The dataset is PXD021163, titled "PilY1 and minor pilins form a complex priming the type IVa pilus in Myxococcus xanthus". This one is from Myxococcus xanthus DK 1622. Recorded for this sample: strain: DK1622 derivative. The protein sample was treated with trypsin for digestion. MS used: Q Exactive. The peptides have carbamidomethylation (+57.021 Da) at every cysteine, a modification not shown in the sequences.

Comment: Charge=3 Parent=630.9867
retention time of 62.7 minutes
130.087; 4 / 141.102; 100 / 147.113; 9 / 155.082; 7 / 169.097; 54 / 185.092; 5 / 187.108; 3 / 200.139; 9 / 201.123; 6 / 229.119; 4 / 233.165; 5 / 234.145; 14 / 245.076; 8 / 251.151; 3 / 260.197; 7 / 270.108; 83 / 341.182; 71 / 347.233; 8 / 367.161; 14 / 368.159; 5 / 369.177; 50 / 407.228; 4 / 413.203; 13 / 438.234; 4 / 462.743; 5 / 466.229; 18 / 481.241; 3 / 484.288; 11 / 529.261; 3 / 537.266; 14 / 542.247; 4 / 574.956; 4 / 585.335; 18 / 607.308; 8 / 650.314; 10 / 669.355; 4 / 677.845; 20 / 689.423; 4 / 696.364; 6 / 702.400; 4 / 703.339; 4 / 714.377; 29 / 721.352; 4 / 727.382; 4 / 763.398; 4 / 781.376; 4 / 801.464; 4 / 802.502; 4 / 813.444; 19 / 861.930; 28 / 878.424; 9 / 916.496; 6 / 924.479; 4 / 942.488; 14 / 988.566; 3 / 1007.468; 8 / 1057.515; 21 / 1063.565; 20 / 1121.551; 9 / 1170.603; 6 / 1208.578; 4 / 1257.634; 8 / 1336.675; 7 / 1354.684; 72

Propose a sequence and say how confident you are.
1) APPGDVPSLDEVETHLSK (99%)

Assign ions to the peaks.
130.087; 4 y_1-NH3 / 141.102; 100 a_2 / 147.113; 9 y_1 / 155.082; 7 int PG / 169.097; 54 b_2 / 185.092; 5 int PS / 187.108; 3 ? / 200.139; 9 ? / 201.123; 6 int SL / 229.119; 4 int LD / 233.165; 5 ? / 234.145; 14 y_2 / 245.076; 8 int DE / 251.151; 3 int HL / 260.197; 7 ? / 270.108; 83 int PGD / 341.182; 71 ? / 347.233; 8 y_3 / 367.161; 14 int PPGD / 368.159; 5 int ETH / 369.177; 50 int PGDV / 407.228; 4 y_7^2+ / 413.203; 13 int PSLD / 438.234; 4 ? / 462.743; 5 y_8-H2O^2+ / 466.229; 18 int PPGDV / 481.241; 3 int ETHL / 484.288; 11 y_4 / 529.261; 3 y_9^2+ / 537.266; 14 b_6 / 542.247; 4 int PSLDE / 574.956; 4 y_16^3+ / 585.335; 18 y_5 / 607.308; 8 y_17^3+ / 650.314; 10 ? / 669.355; 4 ? / 677.845; 20 y_12^2+ / 689.423; 4 ? / 696.364; 6 y_6-H2O / 702.400; 4 ? / 703.339; 4 b_8-H2O / 714.377; 29 y_6 / 721.352; 4 b_8 / 727.382; 4 y_13^2+ / 763.398; 4 ? / 781.376; 4 ? / 801.464; 4 ? / 802.502; 4 ? / 813.444; 19 y_7 / 861.930; 28 y_16^2+ / 878.424; 9 ? / 916.496; 6 ? / 924.479; 4 y_8-H2O / 942.488; 14 y_8 / 988.566; 3 ? / 1007.468; 8 ? / 1057.515; 21 y_9 / 1063.565; 20 ? / 1121.551; 9 ? / 1170.603; 6 y_10 / 1208.578; 4 ? / 1257.634; 8 y_11 / 1336.675; 7 y_12-H2O / 1354.684; 72 y_12